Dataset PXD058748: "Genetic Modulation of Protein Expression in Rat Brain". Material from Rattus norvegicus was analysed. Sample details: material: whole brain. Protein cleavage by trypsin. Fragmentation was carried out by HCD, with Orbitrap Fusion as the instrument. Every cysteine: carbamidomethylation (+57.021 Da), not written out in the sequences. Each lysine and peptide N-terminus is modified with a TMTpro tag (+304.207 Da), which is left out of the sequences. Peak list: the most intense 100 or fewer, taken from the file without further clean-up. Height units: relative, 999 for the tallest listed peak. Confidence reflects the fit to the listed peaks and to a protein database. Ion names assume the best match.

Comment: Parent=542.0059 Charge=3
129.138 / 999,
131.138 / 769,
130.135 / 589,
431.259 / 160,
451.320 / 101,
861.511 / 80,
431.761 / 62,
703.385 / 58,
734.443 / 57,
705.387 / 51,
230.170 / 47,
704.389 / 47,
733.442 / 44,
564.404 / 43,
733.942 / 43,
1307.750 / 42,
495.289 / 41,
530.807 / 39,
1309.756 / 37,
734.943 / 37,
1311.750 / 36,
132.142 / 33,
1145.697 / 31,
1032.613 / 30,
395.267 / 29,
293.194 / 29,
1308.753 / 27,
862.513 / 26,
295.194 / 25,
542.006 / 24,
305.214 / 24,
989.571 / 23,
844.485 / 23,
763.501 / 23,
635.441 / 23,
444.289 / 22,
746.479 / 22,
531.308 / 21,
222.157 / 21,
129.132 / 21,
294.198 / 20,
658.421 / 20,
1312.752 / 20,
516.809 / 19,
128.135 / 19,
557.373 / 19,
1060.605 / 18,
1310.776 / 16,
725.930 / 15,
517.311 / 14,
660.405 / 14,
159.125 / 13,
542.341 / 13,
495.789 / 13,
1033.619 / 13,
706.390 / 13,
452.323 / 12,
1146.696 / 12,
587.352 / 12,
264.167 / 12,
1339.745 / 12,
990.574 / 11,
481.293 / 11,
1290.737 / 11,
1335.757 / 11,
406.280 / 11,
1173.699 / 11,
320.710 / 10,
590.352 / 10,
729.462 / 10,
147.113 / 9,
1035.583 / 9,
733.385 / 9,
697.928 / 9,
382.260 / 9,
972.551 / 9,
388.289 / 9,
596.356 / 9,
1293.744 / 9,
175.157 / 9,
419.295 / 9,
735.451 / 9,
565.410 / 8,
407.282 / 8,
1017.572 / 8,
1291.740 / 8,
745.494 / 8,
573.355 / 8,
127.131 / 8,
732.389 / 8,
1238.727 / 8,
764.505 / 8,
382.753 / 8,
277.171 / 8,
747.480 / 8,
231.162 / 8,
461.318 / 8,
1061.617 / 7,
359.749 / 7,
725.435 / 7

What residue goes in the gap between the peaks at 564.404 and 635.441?
The residue matching the gap of 71.037 is alanine (A), residue mass 71.037.

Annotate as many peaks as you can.
reporter ion 127.131
reporter ion 128.135
reporter ion 129.132
reporter ion 129.138
reporter ion 130.135
reporter ion 131.138
reporter ion 132.142
b1++ 231.162
tag ion 305.214
b5++ 431.259
b5++ iso1 431.761
y1 451.320
y1 iso1 452.323
b1 461.318
b6++ 495.289
b6++ iso1 495.789
y7-H2O++ 516.809
y7-H2O++ iso1 517.311
b7++ 530.807
b7++ iso1 531.308
prec+++ 542.006
prec+++ iso1 542.341
b2-NH3 557.373
y2 564.404
y2 iso1 565.410
b8++ 587.352
y3 635.441
b3-NH3 658.421
b4-NH3 729.462
y4-H2O 745.494
b4 746.479
b4 iso1 747.480
y4 763.501
y4 iso1 764.505
b5-NH3 844.485
b5 861.511
b5 iso1 862.513
b6-NH3 972.551
b6 989.571
b6 iso1 990.574
y7-H2O 1032.613
y7-H2O iso1 1033.619
b7 1060.605
b7 iso1 1061.617
y8-H2O 1145.697
y8-H2O iso1 1146.696
b8 1173.699

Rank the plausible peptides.
RITADQALK
P(correct): 0.99
Lower-ranked matches: none

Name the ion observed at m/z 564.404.
It is y2 at m/z 564.404: the last 2 residues (LK), charge 1+.

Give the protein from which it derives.
Calcium/calmodulin-dependent protein kinase type II subunit gamma (Camk2g, P11730), residues 260 to 268.

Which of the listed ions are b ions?
b1, b4, b5, b6, b7 and b8.